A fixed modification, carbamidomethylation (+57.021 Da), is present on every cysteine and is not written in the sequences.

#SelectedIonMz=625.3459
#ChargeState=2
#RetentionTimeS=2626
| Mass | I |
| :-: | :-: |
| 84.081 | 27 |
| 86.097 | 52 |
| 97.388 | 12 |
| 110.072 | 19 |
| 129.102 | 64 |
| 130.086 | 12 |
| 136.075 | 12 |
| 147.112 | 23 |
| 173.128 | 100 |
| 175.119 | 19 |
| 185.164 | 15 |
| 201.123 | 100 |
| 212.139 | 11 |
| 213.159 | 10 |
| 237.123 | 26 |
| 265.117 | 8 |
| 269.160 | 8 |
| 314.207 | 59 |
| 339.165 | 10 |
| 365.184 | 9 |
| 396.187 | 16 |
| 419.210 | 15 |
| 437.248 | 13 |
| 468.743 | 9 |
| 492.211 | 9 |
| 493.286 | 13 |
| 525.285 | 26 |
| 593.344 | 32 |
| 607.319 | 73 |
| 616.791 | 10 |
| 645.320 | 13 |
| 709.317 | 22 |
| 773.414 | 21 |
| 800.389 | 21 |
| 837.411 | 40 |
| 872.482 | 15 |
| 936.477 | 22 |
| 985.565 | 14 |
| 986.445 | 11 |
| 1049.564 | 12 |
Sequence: SILVKDTQAM(+15.99)K
How sure: 99%
Competing matches: none found
Mods: oxidation on M10
Elemental formula: C53H96N14O18S
Calculated mass: 1248.6748 Da
Intensity explained: 72%
Cleavages seen: 6 of 10
From protein: Pyruvate carboxylase, mitochondrial (PC, P11498)
Precursor neutral mass: 1248.677 Da
Ion assignments: 84.081 imm K-NH3, 86.097 imm L/I, 129.102 y1-H2O, 130.086 y1-NH3, 147.112 y1, 173.128 a2, 185.164 int LV-CO, 201.123 b2, 213.159 int LV, 314.207 b3, 365.184 y3, 419.210 y7(2+), 468.743 y8(2+), 493.286 y9-CH4SO(2+), 525.285 y9(2+), 593.344 precursor-CH4SO(2+), 645.320 y6-CH4SO, 709.317 y6, 773.414 y7-CH4SO, 837.411 y7, 872.482 y8-CH4SO, 936.477 y8, 985.565 y9-CH4SO, 1049.564 y9

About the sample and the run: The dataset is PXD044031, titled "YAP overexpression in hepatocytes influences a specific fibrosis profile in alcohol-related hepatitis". The sample is from Homo sapiens. The study examines fibrogenesis in severe alcohol-related hepatitis and how YAP-activated hepatocytes influence myofibroblast stimulation. Bulk proteomics compared soluble and insoluble protein fractions of liver tissue from patients with severe alcohol-related hepatitis, alcohol-related cirrhosis and healthy controls. Sample details: material: liver tissue; extract: insoluble fraction (RIPA pellet re-extraction). Digest: trypsin. The measurements used Q Exactive Plus as the mass spectrometer and HCD for fragmentation.